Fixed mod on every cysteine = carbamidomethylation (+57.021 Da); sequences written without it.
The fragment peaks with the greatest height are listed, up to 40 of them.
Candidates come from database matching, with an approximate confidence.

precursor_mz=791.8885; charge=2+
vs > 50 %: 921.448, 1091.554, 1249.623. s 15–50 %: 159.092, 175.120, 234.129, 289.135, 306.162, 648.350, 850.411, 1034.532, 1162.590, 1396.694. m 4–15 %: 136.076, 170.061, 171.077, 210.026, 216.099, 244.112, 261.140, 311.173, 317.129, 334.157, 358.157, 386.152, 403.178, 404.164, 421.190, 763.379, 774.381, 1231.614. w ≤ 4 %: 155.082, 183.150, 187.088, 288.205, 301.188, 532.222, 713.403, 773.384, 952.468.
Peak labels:
* 175.120 = y1
* 288.205 = y2
* 648.350 = y5
* 763.379 = y6
* 850.411 = y7
* 921.448 = y8
* 1034.532 = y9
* 1091.554 = y10
* 1162.590 = y11
* 1249.623 = y12
* 1396.694 = y13
* 334.157 = b2
* 421.190 = b3
* 1231.614 = y12-H2O
* 403.178 = b3-H2O
* 306.162 = a2
* 216.099 = internal-SAG
* 159.092 = Imm-W
Possible peptides:
1. WFSAGLASN[+0.9840]SSWLR [0.99]
Chemical formula: C73H103N19O21
Calculated monoisotopic mass: 1581.7576 Da
Precursor mass error: +3.1 ppm
Bond coverage: 11 of 13
Source protein: Prostaglandin-H2 D-isomerase (PTGDS, P41222)
Precursor neutral mass: 1581.762 Da
Residues whose order the peaks leave open: S10-W12

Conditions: Sample: Homo sapiens. Proteins were subjected to digestion with trypsin. For these measurements the instrument was Orbitrap Fusion Lumos and fragmentation was done by HCD.